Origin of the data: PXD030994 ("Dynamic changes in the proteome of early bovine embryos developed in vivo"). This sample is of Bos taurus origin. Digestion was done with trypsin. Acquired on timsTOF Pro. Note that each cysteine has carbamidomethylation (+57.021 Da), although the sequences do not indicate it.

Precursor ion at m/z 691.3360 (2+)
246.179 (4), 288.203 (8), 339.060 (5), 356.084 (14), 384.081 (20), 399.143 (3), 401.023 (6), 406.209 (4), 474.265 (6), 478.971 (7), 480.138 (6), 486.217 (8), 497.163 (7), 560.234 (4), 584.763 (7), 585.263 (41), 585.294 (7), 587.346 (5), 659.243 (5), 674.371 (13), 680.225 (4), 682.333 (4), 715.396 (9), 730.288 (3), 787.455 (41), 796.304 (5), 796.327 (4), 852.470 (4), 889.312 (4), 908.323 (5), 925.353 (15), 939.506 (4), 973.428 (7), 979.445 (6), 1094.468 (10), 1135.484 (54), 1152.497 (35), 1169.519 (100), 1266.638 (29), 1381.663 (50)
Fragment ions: {"y2": 288.20, "y4": 474.27, "y10 2+": 585.29, "y5": 587.35, "parent-H2O 2+": 682.33, "y6": 715.40, "y7": 852.47, "y8": 939.51, "b9": 979.45, "b10": 1094.47, "y11": 1266.64, "parent": 1381.66}
First choice: DPETSHQLADLR 0.99
Mods: none; Theoretical neutral mass: 1380.6634 Da; Mass error: -4.3 ppm; Share of listed intensity explained: 25%; Cleavages seen: 9 of 11; Source protein: Serine hydroxymethyltransferase, mitochondrial (SHMT2, Q3SZ20); Residues: 475-486; Neutral mass: 1380.657 Da; Residues the ladder does not order: E3-T4, L11-R12